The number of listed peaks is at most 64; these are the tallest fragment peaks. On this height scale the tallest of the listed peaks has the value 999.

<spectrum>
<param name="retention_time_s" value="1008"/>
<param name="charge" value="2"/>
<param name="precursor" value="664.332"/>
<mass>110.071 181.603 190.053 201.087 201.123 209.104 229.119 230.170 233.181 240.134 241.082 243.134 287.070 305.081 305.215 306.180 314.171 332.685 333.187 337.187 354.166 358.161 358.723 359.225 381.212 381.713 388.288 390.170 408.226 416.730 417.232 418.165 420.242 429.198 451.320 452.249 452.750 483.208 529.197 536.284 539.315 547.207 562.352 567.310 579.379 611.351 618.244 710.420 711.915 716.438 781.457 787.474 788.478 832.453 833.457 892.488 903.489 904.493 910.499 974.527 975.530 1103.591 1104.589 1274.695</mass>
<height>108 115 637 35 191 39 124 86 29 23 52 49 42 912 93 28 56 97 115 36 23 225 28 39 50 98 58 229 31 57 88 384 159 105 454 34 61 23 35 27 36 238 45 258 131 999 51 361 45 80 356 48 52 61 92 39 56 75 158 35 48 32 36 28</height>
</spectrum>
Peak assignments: y1 (451.320), y2 (611.351), y3 (710.420), y4 (781.457), y5 (910.499), b1 (190.053), b2 (305.081), b3 (418.165), b4 (547.207), b5 (618.244), y5-H2O (892.488), b2-CH4SO (241.082), b2-H2O (287.070), b3-CH4SO (354.166), b4-CH4SO (483.208), b4-H2O (529.197), a3 (390.170), int(EA) (201.087), int(DL-CO) (201.123), int(DL) (229.119), int(LE) (243.134), int(LEA) (314.171), int(DLE) (358.161), int(DLEA) (429.198), cleaved tag (305.215)
Matches:
1. [Acetyl]-M[Oxidation]DLEAVC[Carbamidomethyl]K[TMTpro] (prob. 99%)
Molecular formula: C49[13C]7H95N11[15N]2O19S2
Monoisotopic mass: 1326.6484 Da
Explained intensity: 70%
Bond coverage: 7 of 7
Protein: Phosphoacetylglucosamine mutase (Pgm3, Q9CYR6)
Taxon: Mus musculus
Precursor neutral mass: 1326.649 Da
Stretches of unproven order: none

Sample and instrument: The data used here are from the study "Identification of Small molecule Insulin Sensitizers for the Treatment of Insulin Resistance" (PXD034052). The sample comes from Mus musculus. Recorded for this sample: multiplex: pooled TMTpro-16plex channels of mixed experimental conditions. Proteolysis: trypsin. Spectra were recorded on Orbitrap Eclipse using HCD fragmentation.